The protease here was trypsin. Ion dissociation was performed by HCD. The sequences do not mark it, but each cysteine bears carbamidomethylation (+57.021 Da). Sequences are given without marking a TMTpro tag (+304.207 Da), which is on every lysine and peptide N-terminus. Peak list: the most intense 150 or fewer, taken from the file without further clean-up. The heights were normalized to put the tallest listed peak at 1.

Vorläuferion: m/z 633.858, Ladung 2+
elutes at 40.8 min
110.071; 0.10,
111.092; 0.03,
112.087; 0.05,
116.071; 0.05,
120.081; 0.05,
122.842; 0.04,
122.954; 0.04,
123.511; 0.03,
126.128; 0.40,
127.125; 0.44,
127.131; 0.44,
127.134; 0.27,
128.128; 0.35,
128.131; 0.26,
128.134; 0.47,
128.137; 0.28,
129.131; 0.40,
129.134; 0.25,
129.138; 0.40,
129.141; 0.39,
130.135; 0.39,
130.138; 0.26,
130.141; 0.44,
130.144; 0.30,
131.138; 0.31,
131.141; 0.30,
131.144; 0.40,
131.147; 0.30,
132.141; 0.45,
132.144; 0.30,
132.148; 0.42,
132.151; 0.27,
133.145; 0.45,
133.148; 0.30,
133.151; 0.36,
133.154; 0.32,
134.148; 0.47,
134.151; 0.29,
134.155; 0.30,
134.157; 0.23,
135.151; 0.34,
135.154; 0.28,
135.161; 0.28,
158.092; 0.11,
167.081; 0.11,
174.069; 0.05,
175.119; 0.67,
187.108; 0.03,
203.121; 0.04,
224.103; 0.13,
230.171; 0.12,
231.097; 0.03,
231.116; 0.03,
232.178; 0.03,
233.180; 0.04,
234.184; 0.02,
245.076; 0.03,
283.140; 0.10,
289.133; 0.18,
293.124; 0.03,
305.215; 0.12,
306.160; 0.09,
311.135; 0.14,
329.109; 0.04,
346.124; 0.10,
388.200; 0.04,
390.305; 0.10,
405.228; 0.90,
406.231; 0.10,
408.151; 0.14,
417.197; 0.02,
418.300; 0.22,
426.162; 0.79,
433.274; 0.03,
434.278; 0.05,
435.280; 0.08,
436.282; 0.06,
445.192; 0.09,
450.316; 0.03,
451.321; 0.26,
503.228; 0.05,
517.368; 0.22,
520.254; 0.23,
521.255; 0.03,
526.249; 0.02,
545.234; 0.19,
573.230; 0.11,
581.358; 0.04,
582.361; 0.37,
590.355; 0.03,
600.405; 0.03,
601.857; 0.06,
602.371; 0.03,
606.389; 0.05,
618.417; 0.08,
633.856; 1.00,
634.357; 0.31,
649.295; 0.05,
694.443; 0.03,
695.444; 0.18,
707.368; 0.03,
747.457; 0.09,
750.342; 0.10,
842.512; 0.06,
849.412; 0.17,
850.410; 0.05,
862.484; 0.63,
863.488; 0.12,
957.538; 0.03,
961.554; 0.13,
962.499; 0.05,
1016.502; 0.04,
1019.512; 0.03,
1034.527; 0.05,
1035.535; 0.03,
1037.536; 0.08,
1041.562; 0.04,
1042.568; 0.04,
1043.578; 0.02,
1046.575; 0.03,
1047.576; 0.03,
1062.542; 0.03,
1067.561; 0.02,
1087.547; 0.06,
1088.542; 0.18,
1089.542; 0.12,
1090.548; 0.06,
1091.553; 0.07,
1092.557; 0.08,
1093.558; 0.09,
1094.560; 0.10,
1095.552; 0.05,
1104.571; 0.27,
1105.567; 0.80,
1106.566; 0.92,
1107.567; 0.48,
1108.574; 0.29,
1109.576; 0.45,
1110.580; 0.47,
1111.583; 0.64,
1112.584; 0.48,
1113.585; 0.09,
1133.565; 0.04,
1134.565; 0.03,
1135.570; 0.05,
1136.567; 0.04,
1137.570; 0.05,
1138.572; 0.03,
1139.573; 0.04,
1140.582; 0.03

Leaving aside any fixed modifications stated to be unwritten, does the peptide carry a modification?
No reportable modification.

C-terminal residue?
That is arginine (R).

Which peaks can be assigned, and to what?
m/z 175.12: y1 +R
m/z 306.16: y2 +M
m/z 405.23: y3 +V
m/z 520.25: y4 +D
m/z 649.30: y5 +E
m/z 750.34: y6 +T
m/z 849.41: y7 +V
m/z 418.30: b1 +L
m/z 517.37: b2 +V
m/z 618.42: b3 +T
m/z 747.46: b4 +E
m/z 862.48: b5 +D
m/z 961.55: b6 +V
m/z 158.09: y1-NH3
m/z 289.13: y2-NH3
m/z 388.20: y3-NH3
m/z 503.23: y4-NH3
m/z 600.41: b3-H2O
m/z 390.31: a1
m/z 633.86: prec²⁺
m/z 346.12: internal TED
m/z 445.19: internal VTED
m/z 112.09: imm(R-NH3)
m/z 305.22: whole tag
m/z 126.13: reporter
m/z 127.13: reporter
m/z 127.13: reporter
m/z 127.13: reporter
m/z 128.13: reporter
m/z 128.13: reporter
m/z 128.13: reporter
m/z 128.14: reporter
m/z 129.13: reporter
m/z 129.13: reporter
m/z 129.14: reporter
m/z 129.14: reporter
m/z 130.14: reporter
m/z 130.14: reporter
m/z 130.14: reporter
m/z 130.14: reporter
m/z 131.14: reporter
m/z 131.14: reporter
m/z 131.14: reporter
m/z 131.15: reporter
m/z 132.14: reporter
m/z 132.14: reporter
m/z 132.15: reporter
m/z 132.15: reporter
m/z 133.15: reporter
m/z 133.15: reporter
m/z 133.15: reporter
m/z 133.15: reporter
m/z 134.15: reporter
m/z 134.15: reporter
m/z 134.16: reporter
m/z 134.16: reporter
m/z 135.15: reporter
m/z 135.15: reporter
m/z 135.16: reporter
m/z 406.23: y3+i
m/z 521.26: y4+i
m/z 634.36: prec²⁺+i
m/z 850.41: y7+i
m/z 863.49: b5+i

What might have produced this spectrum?
LVTEDVMR
How sure: confident

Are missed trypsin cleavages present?
No site was missed.

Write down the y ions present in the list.
y1, y2, y3, y4, y5, y6 and y7.

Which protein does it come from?
Glucose-6-phosphate isomerase (GPI, P06744), residues 59 to 66.